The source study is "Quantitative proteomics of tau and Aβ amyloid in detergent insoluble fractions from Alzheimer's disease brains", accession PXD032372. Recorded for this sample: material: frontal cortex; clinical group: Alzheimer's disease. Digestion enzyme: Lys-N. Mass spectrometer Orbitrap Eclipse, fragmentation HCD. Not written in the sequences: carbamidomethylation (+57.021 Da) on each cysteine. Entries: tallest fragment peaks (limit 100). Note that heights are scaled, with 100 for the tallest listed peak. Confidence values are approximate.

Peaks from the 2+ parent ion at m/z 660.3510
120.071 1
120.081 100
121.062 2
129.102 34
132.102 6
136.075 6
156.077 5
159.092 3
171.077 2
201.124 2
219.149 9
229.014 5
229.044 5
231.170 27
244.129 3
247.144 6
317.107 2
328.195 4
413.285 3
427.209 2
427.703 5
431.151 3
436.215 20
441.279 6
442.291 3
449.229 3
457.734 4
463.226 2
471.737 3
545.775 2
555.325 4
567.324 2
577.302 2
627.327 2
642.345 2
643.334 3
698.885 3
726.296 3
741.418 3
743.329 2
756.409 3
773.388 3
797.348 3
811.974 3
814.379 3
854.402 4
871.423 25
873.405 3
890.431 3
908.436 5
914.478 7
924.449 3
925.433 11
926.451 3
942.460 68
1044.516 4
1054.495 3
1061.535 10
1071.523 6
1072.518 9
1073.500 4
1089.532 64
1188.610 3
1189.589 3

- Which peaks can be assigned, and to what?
  y1 at 132.102, y2 at 231.170, b4 at 328.195, b5 at 441.279, b6 at 555.325, b7 at 642.345, b8 at 756.409, b9 at 871.423, b9(2+) at 436.215, b10 at 942.460, b10(2+) at 471.737, b11 at 1089.532, b12 at 1188.610, b9-NH3 at 854.402, b9-H2O(2+) at 427.209, b9-NH3(2+) at 427.703, b10-H2O at 924.449, b10-NH3 at 925.433, b10-NH3(2+) at 463.226, b11-H2O at 1071.523, b11-NH3 at 1072.518, a5 at 413.285, a11 at 1061.535, int(FV-CO) at 219.149, int(FV) at 247.144, int(SND) at 317.107, int(NSND) at 431.151, imm. F at 120.081

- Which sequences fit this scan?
  KAGALNSNDAFVL
Match confidence: 99%
Runners-up: nothing close

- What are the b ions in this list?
  b4, b5, b6, b7, b8, b9, b10, b11 and b12.

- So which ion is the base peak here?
  m/z: 120.081 | Ion: imm. F | Description: the immonium ion of phenylalanine

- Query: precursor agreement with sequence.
  Since the calculated m/z is 660.3513, the error works out to -0.5 ppm.